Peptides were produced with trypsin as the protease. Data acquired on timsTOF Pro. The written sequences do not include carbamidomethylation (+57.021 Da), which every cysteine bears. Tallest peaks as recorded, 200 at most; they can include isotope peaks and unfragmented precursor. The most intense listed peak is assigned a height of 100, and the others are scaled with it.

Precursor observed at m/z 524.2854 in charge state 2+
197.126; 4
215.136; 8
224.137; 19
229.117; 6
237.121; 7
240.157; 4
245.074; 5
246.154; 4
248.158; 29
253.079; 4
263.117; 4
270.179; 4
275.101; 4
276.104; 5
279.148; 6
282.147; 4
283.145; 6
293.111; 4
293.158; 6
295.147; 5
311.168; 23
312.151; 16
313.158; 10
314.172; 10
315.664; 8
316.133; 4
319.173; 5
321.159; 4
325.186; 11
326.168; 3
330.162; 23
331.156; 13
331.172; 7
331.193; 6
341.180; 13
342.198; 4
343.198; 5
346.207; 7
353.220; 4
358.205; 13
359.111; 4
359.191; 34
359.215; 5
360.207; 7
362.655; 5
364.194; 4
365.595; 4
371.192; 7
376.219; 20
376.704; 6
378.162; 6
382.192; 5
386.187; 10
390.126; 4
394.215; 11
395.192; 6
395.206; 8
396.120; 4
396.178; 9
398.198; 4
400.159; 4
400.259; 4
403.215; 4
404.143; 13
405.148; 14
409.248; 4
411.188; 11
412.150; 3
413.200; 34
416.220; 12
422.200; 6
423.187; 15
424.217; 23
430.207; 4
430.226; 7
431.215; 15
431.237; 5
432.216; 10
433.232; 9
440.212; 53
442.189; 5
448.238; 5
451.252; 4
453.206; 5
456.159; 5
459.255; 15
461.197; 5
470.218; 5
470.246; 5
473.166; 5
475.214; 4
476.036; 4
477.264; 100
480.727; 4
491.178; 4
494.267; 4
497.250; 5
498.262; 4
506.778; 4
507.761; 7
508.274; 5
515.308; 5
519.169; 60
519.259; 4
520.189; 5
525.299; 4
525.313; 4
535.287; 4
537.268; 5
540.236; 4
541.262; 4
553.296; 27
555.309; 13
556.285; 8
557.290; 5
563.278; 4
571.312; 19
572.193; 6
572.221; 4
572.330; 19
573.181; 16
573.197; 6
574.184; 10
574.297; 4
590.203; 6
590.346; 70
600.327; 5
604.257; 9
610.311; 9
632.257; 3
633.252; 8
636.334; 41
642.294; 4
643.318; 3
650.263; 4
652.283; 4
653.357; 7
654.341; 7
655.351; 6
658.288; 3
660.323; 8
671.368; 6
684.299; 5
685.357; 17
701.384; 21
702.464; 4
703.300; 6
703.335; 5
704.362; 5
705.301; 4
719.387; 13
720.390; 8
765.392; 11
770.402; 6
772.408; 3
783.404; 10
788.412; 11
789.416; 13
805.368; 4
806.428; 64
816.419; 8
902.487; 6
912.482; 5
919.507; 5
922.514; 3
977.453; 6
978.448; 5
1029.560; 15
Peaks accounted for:
- y2, 248.158
- y3, 376.219
- y4, 477.264
- y5, 590.346
- y6, 719.387
- y6(2+), 360.207
- y7, 806.428
- y8, 919.507
- b5, 571.312
- y3-H2O, 358.205
- y3-NH3, 359.191
- y4-H2O, 459.255
- y5-H2O, 572.330
- y6-H2O, 701.384
- y7-H2O, 788.412
- y7-NH3(2+), 395.206
- y8-NH3, 902.487
- y8-H2O(2+), 451.252
- b2-H2O, 224.137
- b3-H2O, 311.168
- b3-NH3, 312.151
- b4-H2O, 440.212
- b5-H2O, 553.296
- b6-H2O, 654.341
- internal IT-H2O, 197.126
- internal IT, 215.136
- internal ITQ-H2O, 325.186
- internal LSE, 330.162
- internal ITQ, 343.198
- internal SEIT, 431.215
- y6 iso1, 720.390
Assignment: QLSEITQTK 99%
Modifications: none
Elemental formula: C44H78N12O17
Matched intensity: 41%
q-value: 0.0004
Order taken from the database: T8-K9